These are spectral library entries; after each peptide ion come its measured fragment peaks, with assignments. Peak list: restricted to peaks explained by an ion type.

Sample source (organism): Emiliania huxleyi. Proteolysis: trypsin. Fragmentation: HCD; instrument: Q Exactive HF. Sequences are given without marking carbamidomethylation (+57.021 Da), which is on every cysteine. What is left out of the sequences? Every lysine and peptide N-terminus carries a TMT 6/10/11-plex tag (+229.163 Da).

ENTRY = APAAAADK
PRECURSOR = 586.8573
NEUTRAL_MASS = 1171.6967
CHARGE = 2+
mz:230.170 ab:100 (whole tag); mz:376.276 ab:36 (y1); mz:301.207 ab:29 (b1); mz:273.213 ab:29 (a1); mz:872.504 ab:9 (y7);
mz:240.134 ab:6 (int. PAA); mz:562.340 ab:5 (y3); mz:491.303 ab:5 (y2); mz:540.334 ab:4 (b4); mz:633.377 ab:3 (y4);
mz:469.298 ab:3 (b3); mz:311.172 ab:3 (int. PAAA); mz:704.414 ab:3 (y5); mz:611.371 ab:3 (b5); mz:797.436 ab:2 (b7);
mz:441.303 ab:2 (a3); mz:497.236 ab:2 (int. PAAAAD)
Reliability: near certain, 99%

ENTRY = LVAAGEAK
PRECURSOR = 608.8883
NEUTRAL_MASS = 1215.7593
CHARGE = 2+
mz:230.170 ab:100 (whole tag); mz:376.276 ab:21 (y1); mz:343.255 ab:17 (b1); mz:447.313 ab:14 (y2); mz:315.260 ab:10 (a1);
mz:442.323 ab:8 (b2); mz:513.361 ab:5 (b3); mz:358.265 ab:3 (y1-H2O); mz:584.397 ab:3 (b4); mz:633.377 ab:3 (y4);
mz:775.452 ab:2 (y6); mz:874.521 ab:2 (y7); mz:414.328 ab:2 (a2); mz:704.416 ab:2 (y5)
Reliability: near certain, 99%